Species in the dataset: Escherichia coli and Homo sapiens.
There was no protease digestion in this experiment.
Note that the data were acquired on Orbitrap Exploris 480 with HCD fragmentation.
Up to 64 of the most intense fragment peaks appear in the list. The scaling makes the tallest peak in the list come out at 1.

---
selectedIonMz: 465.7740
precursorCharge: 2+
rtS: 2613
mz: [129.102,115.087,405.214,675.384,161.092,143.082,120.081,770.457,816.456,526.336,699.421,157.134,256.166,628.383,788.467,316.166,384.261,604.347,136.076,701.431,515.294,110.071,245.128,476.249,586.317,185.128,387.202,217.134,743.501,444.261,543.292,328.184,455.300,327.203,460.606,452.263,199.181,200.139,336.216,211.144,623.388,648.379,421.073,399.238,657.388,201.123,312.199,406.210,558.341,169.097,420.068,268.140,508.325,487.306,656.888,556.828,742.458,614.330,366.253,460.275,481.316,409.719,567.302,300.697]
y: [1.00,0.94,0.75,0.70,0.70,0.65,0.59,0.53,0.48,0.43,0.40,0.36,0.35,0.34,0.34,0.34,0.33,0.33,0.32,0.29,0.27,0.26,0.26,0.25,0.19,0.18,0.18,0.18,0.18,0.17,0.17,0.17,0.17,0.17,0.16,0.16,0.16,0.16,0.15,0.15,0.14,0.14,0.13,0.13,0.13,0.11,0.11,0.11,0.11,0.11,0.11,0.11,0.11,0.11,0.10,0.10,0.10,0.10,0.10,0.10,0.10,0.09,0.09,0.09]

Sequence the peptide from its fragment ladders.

Precursor: m/z 465.7740; charge: 2+; neutral mass: 929.533 Da.

Reading from the C-terminal end, the y series starts at water plus a proton (19.018):
y2 161.092: +142.074 = possibly A + A
y4 405.214: +244.122 = a gap, perhaps F + P, or L/I + M
y5 476.249: +71.035 = A
y6 604.347: +128.098 = K
y7 675.384: +71.037 = A
y8 788.467: +113.083 = L/I
Gap from the last y ion to MH+: 142.07 = possibly A + A

Beginning at a proton (1.007), read the b ions from the N-terminus:
b2 143.082: +142.075 = possibly A + A
b3 256.166: +113.084 = L/I
b4 327.203: +71.037 = A
b5 455.300: +128.097 = K
b6 526.336: +71.036 = A
b7 623.388: +97.052 = P
b8 770.457: +147.069 = F
What is left from the last b ion to MH+ less water: 142.07 = possibly A + A

Sequence with mass gaps: [142.075 Da]LAKAPF[142.074 Da]. L = Leu or Ile.

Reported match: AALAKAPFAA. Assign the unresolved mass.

AA accounts for the 142.075 gap (calc. 142.074).
AA accounts for the 142.074 gap (calc. 142.074).
Peptide mass: 929.533 Da (calculated).

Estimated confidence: near certain
Assignments:
a2+: 115.087
immonium F: 120.081
b2+: 143.082
internal-AL-CO: 157.134
y2+: 161.092
internal-AP: 169.097
internal-AL: 185.128
internal-AK: 200.139
internal-PF-CO: 217.134
internal-PF: 245.128
b3+: 256.166
b7++: 312.199
internal-APF: 316.166
b4+: 327.203
internal-ALAK: 384.261
y4-H2O+: 387.202
y4+: 405.214
internal-KAPF: 444.261
b5+: 455.300
y5+: 476.249
b6-H2O+: 508.325
b6+: 526.336
y6+: 604.347
b7+: 623.388
y7+: 675.384
a8+: 742.458
b8+: 770.457
y8+: 788.467